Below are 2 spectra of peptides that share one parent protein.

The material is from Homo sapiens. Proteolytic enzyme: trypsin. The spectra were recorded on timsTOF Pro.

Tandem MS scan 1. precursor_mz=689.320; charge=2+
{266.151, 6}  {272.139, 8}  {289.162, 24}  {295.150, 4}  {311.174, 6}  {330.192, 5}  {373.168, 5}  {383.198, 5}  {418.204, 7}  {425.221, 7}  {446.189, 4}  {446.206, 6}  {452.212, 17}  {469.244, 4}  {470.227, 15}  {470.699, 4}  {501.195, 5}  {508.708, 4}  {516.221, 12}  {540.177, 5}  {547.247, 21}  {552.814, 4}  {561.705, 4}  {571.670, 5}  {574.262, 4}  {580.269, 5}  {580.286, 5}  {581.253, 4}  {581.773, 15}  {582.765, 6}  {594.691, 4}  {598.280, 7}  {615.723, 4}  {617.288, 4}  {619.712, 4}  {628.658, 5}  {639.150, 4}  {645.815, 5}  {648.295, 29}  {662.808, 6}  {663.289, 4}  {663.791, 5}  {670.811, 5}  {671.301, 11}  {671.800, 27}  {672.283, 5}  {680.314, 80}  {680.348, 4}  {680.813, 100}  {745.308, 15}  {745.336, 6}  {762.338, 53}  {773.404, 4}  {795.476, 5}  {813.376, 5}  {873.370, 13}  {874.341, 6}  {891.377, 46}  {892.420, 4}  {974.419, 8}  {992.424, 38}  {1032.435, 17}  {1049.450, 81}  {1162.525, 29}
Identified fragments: 289.16 is y2 | 418.20 is y3 | 547.25 is y4 | 648.30 is y5 | 762.34 is y6 | 891.38 is y7 | 446.19 is y7^2+ | 992.42 is y8 | 1049.45 is y9 | 1162.53 is y10 | 581.77 is y10^2+ | 745.31 is y6-17 | 873.37 is y7-18 | 974.42 is y8-18 | 516.22 is y9-18^2+ | 311.17 is b3-18 | 469.24 is b5-18 | 470.23 is b5-17 | 598.28 is b6-18 | 813.38 is b8-18 | 680.31 is p-18^2+ | 680.81 is p-18^2+ iso1
Best candidate: QSIGTENTEENR
Certainty: confident, 99%
Lower-ranked matches: n/a

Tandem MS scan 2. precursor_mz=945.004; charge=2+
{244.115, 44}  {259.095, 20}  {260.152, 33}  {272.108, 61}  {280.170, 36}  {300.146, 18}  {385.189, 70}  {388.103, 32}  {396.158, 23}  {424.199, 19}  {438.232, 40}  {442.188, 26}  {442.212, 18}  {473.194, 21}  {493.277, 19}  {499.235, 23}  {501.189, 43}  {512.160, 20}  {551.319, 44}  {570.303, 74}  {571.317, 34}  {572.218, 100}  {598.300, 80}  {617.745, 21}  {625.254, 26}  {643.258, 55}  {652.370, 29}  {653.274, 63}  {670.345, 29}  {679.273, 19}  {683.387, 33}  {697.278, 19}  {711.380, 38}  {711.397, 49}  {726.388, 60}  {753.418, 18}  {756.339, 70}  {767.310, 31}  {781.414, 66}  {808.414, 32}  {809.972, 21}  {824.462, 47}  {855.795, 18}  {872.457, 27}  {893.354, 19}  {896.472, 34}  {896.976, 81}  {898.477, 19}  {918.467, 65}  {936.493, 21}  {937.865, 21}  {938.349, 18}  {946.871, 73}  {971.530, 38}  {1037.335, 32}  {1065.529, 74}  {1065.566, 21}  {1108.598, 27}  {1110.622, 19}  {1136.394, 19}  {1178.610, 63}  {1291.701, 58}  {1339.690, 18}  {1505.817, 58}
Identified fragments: 438.23 is y3 | 551.32 is y4 | 652.37 is y5 | 781.41 is y6 | 918.47 is y7 | 1065.53 is y8 | 1178.61 is y9 | 1291.70 is y10 | 896.47 is y15^2+ | 272.11 is b2 | 385.19 is b3 | 442.21 is b4 | 499.24 is b5 | 598.30 is b6 | 711.38 is b7 | 824.46 is b8 | 971.53 is b9 | 1108.60 is b10 | 726.39 is b13^2+ | 424.20 is b4-18 | 244.12 is a2 | 570.30 is a6 | 683.39 is a7 | 936.49 is p-17^2+
Best candidate: PC(+71.04)IGGVILFHETLYQK
Certainty: confident, 99%
Lower-ranked matches: n/a

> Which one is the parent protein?
Fructose-bisphosphate aldolase A (ALDOA, P04075).

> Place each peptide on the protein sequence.
QSIGTENTEENR (45-56), PCIGGVILFHETLYQK (72-87).

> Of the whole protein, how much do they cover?
Out of 364 residues, 28; that is 8%.